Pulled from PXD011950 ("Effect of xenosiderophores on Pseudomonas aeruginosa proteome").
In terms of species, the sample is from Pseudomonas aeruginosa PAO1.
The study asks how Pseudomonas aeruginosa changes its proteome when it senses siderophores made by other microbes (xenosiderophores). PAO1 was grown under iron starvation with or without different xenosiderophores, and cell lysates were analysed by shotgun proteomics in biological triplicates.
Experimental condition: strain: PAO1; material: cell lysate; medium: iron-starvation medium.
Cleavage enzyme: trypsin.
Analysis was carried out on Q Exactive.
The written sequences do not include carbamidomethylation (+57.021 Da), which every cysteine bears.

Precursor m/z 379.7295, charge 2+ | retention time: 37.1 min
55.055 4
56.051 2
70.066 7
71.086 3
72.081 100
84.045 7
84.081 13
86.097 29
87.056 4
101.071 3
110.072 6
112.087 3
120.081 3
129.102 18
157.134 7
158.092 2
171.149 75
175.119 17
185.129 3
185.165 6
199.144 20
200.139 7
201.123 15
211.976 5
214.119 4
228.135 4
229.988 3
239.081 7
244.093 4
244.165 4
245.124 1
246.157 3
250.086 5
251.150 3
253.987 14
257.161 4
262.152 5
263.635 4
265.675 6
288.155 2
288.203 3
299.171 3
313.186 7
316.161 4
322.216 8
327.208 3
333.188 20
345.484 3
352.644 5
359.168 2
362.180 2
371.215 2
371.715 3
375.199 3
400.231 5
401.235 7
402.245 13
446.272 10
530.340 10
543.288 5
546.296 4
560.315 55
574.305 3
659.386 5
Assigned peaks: 72.081 (V immonium), 86.097 (L/I immonium), 87.056 (N immonium), 112.087 (R-NH3 immonium), 157.134 (int. IA-CO), 158.092 (y1-NH3), 171.149 (a2), 175.119 (y1), 185.129 (int. IA), 199.144 (b2), 200.139 (int. NI-CO), 214.119 (int. VN), 228.135 (int. NI), 245.124 (y2-NH3), 262.152 (y2), 299.171 (int. NIA), 313.186 (b3), 316.161 (y3-NH3), 333.188 (y3), 371.215 (prec-NH3^2), 446.272 (y4), 543.288 (y5-NH3), 560.315 (y5), 659.386 (y6)
Candidates, best first:
1) VVNIASR (99%)
Calculated monoisotopic mass: 757.4446 Da
Bond coverage: 6 of 6
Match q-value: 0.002
From protein: Methionine--tRNA ligase (metG, Q9HYC7)
Taxon: Pseudomonas aeruginosa
Precursor neutral mass: 757.444 Da
Residues whose order the peaks leave open: none